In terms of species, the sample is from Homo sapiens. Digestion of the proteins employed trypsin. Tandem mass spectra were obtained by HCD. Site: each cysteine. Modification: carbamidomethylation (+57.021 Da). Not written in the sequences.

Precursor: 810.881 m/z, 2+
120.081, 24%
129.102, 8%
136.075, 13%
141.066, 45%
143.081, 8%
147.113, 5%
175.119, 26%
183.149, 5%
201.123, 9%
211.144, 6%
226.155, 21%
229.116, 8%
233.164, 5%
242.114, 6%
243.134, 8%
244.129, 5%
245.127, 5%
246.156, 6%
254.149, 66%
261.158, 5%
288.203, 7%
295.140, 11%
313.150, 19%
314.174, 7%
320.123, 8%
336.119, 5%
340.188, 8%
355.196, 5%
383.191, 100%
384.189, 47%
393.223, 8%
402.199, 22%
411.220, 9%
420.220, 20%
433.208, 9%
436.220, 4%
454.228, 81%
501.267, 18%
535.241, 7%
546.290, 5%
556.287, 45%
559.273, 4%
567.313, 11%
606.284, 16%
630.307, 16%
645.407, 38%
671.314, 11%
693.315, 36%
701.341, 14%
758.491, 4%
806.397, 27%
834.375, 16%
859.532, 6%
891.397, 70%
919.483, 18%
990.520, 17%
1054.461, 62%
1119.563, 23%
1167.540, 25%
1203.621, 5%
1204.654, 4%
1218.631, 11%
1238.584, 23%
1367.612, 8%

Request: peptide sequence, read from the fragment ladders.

Given a precursor m/z of 810.881 and a charge of 2+, the neutral mass equals 1619.747 Da.

We read the y series from the C-terminus, starting from water plus a proton (19.018):
y1 175.119: +156.101 = R
y2 246.156: +71.037 = A
y3 393.223: +147.067 = F
y4 556.287: +163.064 = Y
y5 671.314: +115.027 = D
y6 834.375: +163.061 = Y
y7 891.397: +57.022 = G
y8 1054.461: +163.064 = Y
y9 1167.540: +113.079 = L/I
y10 1238.584: +71.044 = A
y11 1367.612: +129.028 = E
From the end of the y ladder to the whole peptide (MH+): 253.14 = maybe P + R; order not shown

The b-ion series, read from the N-terminus, with a start of 1.007 (one proton):
b1 141.066: +140.059 = P with the terminal +43.01
b2 254.149: +113.083 = L/I
b3 383.191: +129.042 = E
b4 454.228: +71.037 = A
b5 567.313: +113.085 = L/I

The sequence assigned to this spectrum is (carb)-PLEALYGYDYFAR, and its computed mass is 1619.762 Da. Telling L from I takes more than these masses.

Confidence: 99%
Marked peaks: 175.12 y(1) | 246.16 y(2) | 393.22 y(3) | 556.29 y(4) | 671.31 y(5) | 834.38 y(6) | 891.40 y(7) | 1054.46 y(8) | 1167.54 y(9) | 1238.58 y(10) | 1367.61 y(11) | 141.07 b(1) | 254.15 b(2) | 383.19 b(3) | 454.23 b(4) | 567.31 b(5) | 436.22 b(4)-H2O | 226.16 a(2) | 355.20 a(3) | 243.13 LE internal | 336.12 GYD internal | 120.08 Imm-F | 136.08 Imm-Y